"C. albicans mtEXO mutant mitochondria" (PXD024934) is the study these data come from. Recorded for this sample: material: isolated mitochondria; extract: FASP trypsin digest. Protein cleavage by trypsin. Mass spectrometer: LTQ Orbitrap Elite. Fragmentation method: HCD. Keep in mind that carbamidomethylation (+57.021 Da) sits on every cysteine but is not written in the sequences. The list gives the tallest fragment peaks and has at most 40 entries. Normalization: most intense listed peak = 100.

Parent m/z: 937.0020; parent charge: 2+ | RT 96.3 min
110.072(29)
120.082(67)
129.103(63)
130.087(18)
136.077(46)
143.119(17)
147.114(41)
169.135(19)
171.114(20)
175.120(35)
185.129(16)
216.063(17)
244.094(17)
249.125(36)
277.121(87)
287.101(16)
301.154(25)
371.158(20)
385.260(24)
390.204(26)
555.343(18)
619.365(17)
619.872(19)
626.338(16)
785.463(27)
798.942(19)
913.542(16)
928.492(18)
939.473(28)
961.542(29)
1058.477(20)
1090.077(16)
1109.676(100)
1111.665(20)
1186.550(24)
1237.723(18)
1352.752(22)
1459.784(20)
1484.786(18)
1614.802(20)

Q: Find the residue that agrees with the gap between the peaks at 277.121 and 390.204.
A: A residue mass of 113.084, that of leucine or isoleucine (L/I), matches the observed gap of 113.083.

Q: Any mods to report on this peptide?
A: None to report.

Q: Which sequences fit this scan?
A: FEIMDGAPVKGETIPIR (prob. 99%)

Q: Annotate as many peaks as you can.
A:
m/z 120.082: imm F
m/z 175.120: y1
m/z 244.094: int. DGA
m/z 249.125: a2
m/z 277.121: b2
m/z 385.260: y3
m/z 390.204: b3
m/z 555.343: y10^2
m/z 619.365: y12^2
m/z 619.872: y12^2+i
m/z 785.463: y7
m/z 798.942: y15^2
m/z 913.542: y8
m/z 928.492: p-NH3^2
m/z 1109.676: y10
m/z 1237.723: y12
m/z 1352.752: y13

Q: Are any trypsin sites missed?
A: Yes, 1: after K10.

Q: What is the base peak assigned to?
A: Identity of m/z 1109.676: y10 - the last 10 residues (PVKGETIPIR), charge 1+.